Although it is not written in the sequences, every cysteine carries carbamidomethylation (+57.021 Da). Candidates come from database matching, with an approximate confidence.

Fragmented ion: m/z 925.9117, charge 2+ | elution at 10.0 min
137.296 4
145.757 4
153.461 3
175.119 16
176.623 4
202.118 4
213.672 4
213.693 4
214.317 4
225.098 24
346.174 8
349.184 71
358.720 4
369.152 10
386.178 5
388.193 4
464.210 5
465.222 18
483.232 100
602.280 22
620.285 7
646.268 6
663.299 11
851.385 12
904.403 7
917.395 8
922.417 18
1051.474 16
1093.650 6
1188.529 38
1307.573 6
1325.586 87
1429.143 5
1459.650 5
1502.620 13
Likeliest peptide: HSGSR(+0.98)HHEASTQADSSR
Chance of being right: 90%
PTMs: citrullination on R5
Elemental formula: C71H111N29O30
Bonds covered: 10 of 16
Protein match: Filaggrin (FLG, P20930)
Organism: Homo sapiens
Ions assigned:
  175.119 y1
  225.098 b2
  349.184 y3
  369.152 b4
  464.210 y4
  646.268 b6-NH3
  663.299 b6
  851.385 y8
  917.395 prec-NH3^2
  922.417 y9
  1051.474 y10
  1307.573 y12-H2O
  1325.586 y12

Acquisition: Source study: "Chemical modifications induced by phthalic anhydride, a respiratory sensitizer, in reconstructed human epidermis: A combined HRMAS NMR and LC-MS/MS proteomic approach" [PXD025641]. Origin (species): Homo sapiens. Experimental condition: material: reconstructed human epidermis; treatment: phthalic anhydride (13C). Proteins were proteolysed with trypsin. Spectra from Q Exactive HF.